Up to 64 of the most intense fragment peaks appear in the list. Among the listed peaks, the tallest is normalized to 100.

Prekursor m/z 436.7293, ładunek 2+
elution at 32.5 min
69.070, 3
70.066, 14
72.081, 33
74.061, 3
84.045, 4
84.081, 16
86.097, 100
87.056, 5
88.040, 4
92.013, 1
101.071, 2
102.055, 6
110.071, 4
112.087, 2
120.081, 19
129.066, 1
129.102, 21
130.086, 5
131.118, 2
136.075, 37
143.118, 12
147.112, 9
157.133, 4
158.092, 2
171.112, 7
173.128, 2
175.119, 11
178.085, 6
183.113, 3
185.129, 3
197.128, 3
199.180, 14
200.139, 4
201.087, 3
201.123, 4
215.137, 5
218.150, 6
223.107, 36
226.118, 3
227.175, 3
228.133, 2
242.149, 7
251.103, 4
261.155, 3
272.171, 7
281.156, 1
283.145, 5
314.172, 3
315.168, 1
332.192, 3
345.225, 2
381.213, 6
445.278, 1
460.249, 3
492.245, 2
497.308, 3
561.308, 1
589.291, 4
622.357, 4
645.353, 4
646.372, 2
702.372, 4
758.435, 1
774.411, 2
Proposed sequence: SYLQYAK (strong, 95%)
Chemical formula: C41H61N9O12
Calculated mass: 871.4440 Da
Share of listed intensity explained: 54%
Cleavages seen: 4 of 6
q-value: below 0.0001
From protein: Photosystem I reaction center subunit III (psaF, G9FID6)
Observed mass: 871.444 Da
Residues whose order the peaks leave open: S1-Y2, L3-Q4
Fragment annotation:
ion	m/z
Imm-L/I	86.097
Imm-Y	136.075
a2	223.107
y1-H2O	129.102
Imm-K-NH3	84.081
y1	147.112
LQ internal	242.149
y2	218.150
y3	381.213
y1-NH3	130.086
y2-H2O	200.139
Imm-Q-NH3	84.045
y5	622.357
y2-NH3	201.123
b2	251.103
Imm-Q	101.071
b4	492.245

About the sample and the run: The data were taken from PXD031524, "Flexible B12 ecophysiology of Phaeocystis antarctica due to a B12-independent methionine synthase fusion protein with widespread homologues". Sample species: Phaeocystis antarctica. Digestion of the proteins employed trypsin. These spectra were measured on Q Exactive.